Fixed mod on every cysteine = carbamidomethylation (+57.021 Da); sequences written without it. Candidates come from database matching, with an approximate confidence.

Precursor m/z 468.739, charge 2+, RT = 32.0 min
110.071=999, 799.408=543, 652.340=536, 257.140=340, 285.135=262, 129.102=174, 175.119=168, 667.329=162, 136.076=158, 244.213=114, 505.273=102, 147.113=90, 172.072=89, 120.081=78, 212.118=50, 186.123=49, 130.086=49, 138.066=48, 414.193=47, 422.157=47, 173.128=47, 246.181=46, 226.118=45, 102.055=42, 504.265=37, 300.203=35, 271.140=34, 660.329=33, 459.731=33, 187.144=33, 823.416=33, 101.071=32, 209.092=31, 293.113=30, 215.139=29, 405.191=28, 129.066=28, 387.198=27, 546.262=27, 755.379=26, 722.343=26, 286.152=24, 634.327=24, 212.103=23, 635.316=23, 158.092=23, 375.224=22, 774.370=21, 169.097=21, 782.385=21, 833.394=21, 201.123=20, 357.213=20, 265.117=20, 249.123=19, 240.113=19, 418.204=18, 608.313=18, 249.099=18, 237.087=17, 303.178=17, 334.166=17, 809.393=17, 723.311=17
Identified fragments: 175.119 is y1+ +R | 303.178 is y2+ +Q | 505.273 is y4+ +TT | 652.340 is y5+ +F | 799.408 is y6+ +F | 285.135 is b2+ +HF | 158.092 is y1-NH3+ | 286.152 is y2-NH3+ | 387.198 is y3-NH3+ | 634.327 is y5-H2O+ | 635.316 is y5-NH3+ | 782.385 is y6-NH3+ | 414.193 is b3-H2O+ | 257.140 is a2+ | 459.731 is prec-H2O++ | 249.123 is internal FT | 101.071 is imm Q | 110.071 is imm H | 120.081 is imm F
Rank 1: HFFTTQR (prob. 99%)
Modified residues: none
Cleavages seen: 5 of 6
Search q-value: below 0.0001
From protein: J domain-containing protein (EHI_200560, C4M3X2)
Position in protein: 298-304
Taxon: Entamoeba histolytica
Precursor neutral mass: 935.463 Da
Another precursor seems to contribute: NGVYEEVK (2+), giving 147.113 is y1+ | 172.072 is b2+ | 246.181 is y2+ | 271.140 is b3+ | 375.224 is y3+ | 504.265 is y4+ | 667.329 is y5+ | 823.416 is y7+

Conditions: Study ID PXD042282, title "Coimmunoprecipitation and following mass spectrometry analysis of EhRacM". The analysed material came from Entamoeba histolytica HM-1:IMSS. Recorded for this sample: strain: HM-1:IMSS; material: trophozoites; genotype: HA-EhRacM overexpression; treatment: DSP crosslinking; medium: BIS medium; extract: anti-HA co-immunoprecipitation eluate. The peptides come from proteins digested with trypsin. MS/MS acquired on Orbitrap Fusion Lumos.